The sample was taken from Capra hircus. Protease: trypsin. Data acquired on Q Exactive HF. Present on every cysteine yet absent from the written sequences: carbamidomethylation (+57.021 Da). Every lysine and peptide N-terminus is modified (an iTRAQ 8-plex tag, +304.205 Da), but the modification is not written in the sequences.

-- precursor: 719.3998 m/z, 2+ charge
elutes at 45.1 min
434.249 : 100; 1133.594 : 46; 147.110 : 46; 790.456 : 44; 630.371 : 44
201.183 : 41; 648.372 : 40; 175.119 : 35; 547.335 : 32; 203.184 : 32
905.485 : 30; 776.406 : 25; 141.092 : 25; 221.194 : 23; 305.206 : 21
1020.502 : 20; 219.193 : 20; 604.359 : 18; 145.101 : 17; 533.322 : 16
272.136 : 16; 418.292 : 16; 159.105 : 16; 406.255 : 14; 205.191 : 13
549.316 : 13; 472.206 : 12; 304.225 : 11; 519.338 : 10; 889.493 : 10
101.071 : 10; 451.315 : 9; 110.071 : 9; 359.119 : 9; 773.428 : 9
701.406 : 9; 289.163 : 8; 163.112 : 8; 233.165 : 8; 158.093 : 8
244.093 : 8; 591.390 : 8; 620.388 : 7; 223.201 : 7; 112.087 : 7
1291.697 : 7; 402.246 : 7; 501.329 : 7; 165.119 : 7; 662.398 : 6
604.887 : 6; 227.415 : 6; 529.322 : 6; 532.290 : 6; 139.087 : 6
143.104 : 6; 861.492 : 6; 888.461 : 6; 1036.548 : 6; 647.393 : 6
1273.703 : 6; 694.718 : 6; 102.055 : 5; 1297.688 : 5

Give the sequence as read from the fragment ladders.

The precursor is at m/z 719.3998, its charge is 2+, and its neutral mass is 1436.785 Da.

y ions: C-terminus first, starting mass water plus a proton (19.018):
y1 175.119: +156.101 = R
y2 289.163: +114.044 = N
y3 402.246: +113.083 = L/I
y4 549.316: +147.070 = F
y5 662.398: +113.082 = L/I
y6 790.456: +128.058 = Q
y7 905.485: +115.029 = D
y8 1020.502: +115.017 = D
Delta (MH+ - last y): 417.29 = L/I with the terminal +304.21

b ions read from the N-terminal end; the starting point is a proton (1.007):
b1 418.292: +417.285 = L/I with the terminal +304.21
b2 533.322: +115.030 = D
b4 776.406: +243.084 = a gap that may be D + Q, or E + N, or G + W (this step gives no order)
b5 889.493: +113.087 = L/I
b6 1036.548: +147.055 = F
Subtracting water and the last b ion from MH+: 383.23 = an unassigned stretch

Result: LDDQIFLNR, 1436.793 Da (calculated). Telling L from I takes more than these masses.

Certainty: very strong
Fragment annotation: y6 at 790.456 | y1 at 175.119 | y7 at 905.485 | b4 at 776.406 | y8 at 1020.502 | b2 at 533.322 | y2-17 at 272.136 | b1 at 418.292 | y4 at 549.316 | int DDQI at 472.206 | b5 at 889.493 | imm Q at 101.071 | int DDQ at 359.119 | y6-17 at 773.428 | y2 at 289.163 | y1-17 at 158.093 | imm R-17 at 112.087 | y3 at 402.246 | y5 at 662.398 | y4-17 at 532.290 | a5 at 861.492 | y7-17 at 888.461 | b6 at 1036.548